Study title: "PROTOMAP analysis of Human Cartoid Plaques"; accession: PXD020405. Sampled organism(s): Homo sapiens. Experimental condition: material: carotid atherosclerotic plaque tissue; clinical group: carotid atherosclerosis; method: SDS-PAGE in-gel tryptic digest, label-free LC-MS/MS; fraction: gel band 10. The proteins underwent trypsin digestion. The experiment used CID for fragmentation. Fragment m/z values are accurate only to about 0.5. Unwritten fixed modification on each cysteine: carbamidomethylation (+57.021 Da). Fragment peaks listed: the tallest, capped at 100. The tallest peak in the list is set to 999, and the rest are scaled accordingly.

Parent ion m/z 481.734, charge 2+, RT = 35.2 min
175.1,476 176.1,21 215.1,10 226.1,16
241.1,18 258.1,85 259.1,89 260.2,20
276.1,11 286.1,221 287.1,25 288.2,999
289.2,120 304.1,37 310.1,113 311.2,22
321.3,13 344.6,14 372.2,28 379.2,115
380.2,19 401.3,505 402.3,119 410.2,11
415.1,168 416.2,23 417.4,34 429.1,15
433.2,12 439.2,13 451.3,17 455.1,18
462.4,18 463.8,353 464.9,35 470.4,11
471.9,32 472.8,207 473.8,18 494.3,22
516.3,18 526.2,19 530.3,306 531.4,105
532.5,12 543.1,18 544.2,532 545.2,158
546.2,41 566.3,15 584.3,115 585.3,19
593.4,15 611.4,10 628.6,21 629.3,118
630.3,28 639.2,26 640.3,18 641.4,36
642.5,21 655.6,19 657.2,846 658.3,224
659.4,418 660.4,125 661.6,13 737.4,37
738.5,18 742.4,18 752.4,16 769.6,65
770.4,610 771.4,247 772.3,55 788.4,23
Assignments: y_1 +R (175.1) | y_5 (659.4) | b_6 (788.4) | b_6-18 (770.4) | b_2-18 or y_2-18 (286.1) | p-18^2+ (472.8) | y_5 isotope (660.4) | b_6-18 isotope (771.4)
Potential peptides: {"(ac)-TCLELER": "low", "(ac)-TCELLER": "very low", "(ac)-TCLLEER": "very low"}
Observed mass: 961.453 Da